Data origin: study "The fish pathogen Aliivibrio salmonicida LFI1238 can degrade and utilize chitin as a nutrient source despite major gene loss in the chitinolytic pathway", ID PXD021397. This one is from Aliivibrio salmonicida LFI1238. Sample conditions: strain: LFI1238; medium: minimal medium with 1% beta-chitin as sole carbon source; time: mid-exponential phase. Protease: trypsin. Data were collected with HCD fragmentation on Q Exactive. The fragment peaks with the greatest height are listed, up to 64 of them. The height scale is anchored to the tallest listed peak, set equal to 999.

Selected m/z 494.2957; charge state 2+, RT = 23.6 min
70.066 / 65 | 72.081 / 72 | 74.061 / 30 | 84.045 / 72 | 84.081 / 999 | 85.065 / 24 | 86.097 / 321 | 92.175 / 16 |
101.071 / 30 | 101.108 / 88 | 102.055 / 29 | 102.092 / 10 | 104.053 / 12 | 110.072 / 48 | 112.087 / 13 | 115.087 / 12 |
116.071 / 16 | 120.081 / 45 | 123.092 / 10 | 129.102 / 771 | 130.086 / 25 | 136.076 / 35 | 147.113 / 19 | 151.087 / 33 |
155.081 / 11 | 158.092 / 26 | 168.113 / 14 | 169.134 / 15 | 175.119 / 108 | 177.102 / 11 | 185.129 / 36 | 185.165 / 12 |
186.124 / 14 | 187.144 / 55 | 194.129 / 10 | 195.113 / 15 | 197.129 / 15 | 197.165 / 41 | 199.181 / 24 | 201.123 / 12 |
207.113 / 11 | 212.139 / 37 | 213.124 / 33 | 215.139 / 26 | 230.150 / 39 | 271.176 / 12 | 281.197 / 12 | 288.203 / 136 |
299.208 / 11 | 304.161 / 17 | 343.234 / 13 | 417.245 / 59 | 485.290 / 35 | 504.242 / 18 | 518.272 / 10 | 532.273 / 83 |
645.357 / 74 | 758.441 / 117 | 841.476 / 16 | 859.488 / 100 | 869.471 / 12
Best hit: KTLIDELR
Match confidence: 0.50
Could also be: KTIIDELR (confidence 0.50)
These differ only by I and L, which have the same mass.
Neutral mass: 986.577 Da
Annotated peaks (first sequence):
imm(K-NH3) 84.081
imm(L/I) 86.097
y2+ 288.203
y6+ 758.441
y1+ 175.119
y7+ 859.488
a1+ 101.108
y4+ 532.273
y5+ 645.357
imm(E-H2O) 84.045
y3+ 417.245
b2+ 230.150
b2-H2O+ 212.139
precursor-H2O++ 485.290
b2-NH3+ 213.124
imm(T) 74.061
imm(E) 102.055
y1-NH3+ 158.092
y7-H2O+ 841.476
imm(R-NH3) 112.087
b3+ 343.234
y2-NH3+ 271.176